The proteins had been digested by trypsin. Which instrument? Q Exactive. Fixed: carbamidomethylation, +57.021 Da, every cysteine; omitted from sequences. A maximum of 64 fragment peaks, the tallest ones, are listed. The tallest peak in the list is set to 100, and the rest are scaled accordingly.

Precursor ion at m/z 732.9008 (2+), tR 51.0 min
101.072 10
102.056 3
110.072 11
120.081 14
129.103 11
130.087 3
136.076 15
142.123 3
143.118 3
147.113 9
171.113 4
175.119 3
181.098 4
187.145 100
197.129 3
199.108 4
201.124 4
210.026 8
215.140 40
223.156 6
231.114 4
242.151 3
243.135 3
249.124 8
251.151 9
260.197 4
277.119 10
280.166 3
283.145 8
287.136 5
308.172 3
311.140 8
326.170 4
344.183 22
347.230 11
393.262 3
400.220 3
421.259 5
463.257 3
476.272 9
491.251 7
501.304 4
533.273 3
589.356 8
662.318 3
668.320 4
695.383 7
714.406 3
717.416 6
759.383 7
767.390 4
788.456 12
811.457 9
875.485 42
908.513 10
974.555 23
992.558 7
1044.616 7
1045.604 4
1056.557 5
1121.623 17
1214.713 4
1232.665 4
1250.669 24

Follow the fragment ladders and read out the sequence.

The precursor has m/z 732.9008 and charge 2+, which gives a neutral mass of 1463.787 Da.

y ions read from the C-terminal end; the starting point is water plus a proton (19.018):
y1 147.113: +128.095 = K
y2 260.197: +113.084 = L/I
y3 347.230: +87.033 = S
y4 476.272: +129.042 = E
y5 589.356: +113.084 = L/I
y6 717.416: +128.060 = Q
y7 788.456: +71.040 = A
y8 875.485: +87.029 = S
y9 974.555: +99.070 = V
y10 1121.623: +147.068 = F
y11 1250.669: +129.046 = E
The whole peptide (MH+) lies 214.13 above the last y ion, matching a gap, perhaps L/I + T

b ions: N-terminus first, starting mass one proton (1.007):
b2 215.140: +214.133 = a gap, perhaps L/I + T
b3 344.183: +129.043 = E
b4 491.251: +147.068 = F

Combined: <214.133>EFVSAQLESLK. These steps give only the mass of each gap. Mass does not tell L from I, so L stands for either.

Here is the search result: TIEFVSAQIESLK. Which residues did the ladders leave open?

214.133 = TI (calculated 214.132)
Its calculated mass is 1463.787 Da, and the precursor gives 1463.787.

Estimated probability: 99%
Fragment annotation: 101.07 Q immonium, 102.06 E immonium, 120.08 F immonium, 129.10 y1-H2O, 130.09 y1-NH3, 147.11 y1, 187.15 a2, 197.13 b2-H2O, 201.12 internal SL, 215.14 b2, 242.15 internal QI, 243.14 internal IE, 249.12 internal EF-CO, 260.20 y2, 277.12 internal EF, 287.14 internal SAQ, 326.17 b3-H2O, 344.18 b3, 347.23 y3, 400.22 internal SAQI, 463.26 a4, 476.27 y4, 491.25 b4, 589.36 y5, 717.42 y6, 788.46 y7, 875.49 y8, 974.56 y9, 1121.62 y10, 1232.67 y11-H2O, 1250.67 y11